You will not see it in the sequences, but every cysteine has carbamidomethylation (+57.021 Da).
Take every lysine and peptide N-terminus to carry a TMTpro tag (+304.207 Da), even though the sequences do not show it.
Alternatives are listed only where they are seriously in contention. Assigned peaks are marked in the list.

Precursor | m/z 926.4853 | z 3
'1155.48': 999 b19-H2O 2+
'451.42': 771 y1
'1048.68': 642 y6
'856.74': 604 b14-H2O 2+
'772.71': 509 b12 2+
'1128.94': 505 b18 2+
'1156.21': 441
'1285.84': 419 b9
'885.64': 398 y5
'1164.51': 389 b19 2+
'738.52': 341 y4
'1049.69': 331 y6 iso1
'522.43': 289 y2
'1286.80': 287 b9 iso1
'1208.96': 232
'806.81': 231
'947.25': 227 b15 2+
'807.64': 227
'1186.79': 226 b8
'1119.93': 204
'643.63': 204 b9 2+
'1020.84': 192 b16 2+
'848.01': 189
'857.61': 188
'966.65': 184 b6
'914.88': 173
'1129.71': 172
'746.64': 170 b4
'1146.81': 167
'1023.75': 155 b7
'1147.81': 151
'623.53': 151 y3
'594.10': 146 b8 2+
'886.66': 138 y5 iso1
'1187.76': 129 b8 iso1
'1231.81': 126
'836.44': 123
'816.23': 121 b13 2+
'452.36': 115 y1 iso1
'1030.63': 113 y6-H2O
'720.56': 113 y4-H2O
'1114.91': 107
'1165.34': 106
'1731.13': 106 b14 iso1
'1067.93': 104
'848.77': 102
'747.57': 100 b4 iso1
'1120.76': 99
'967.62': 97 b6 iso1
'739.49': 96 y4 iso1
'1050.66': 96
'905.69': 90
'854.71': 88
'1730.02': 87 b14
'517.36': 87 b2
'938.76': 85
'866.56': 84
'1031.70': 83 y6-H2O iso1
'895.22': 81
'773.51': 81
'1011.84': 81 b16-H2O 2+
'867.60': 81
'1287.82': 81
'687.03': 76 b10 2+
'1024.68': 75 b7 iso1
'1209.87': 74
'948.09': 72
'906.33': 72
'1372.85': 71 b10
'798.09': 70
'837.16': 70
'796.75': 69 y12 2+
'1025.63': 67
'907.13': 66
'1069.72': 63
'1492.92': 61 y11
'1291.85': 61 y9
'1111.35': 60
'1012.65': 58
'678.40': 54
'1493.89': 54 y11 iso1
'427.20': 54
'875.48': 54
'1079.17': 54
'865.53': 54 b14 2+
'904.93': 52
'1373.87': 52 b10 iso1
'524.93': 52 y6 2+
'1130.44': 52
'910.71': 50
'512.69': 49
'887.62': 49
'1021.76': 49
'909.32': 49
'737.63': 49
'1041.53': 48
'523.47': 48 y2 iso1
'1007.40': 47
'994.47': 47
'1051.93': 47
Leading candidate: IVDNGYGYVSNGSVYFDTAK
P(correct): 99%
Chemical formula: C114[13C]14H191N25[15N]4O39 | Monoisotopic mass: 2776.4205 Da | Precursor mass error: +4.9 ppm | Backbone bonds with an ion: 16 of 19 | Species: Homo sapiens | Measured neutral mass: 2776.434 Da

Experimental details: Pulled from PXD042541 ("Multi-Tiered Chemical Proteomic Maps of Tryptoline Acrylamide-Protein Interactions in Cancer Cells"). The sample under study is from Homo sapiens. The sample: strain: Ramos; material: cells. Enzyme: trypsin. How were the ions fragmented? By CID. Fragment m/z values are accurate only to about 0.5.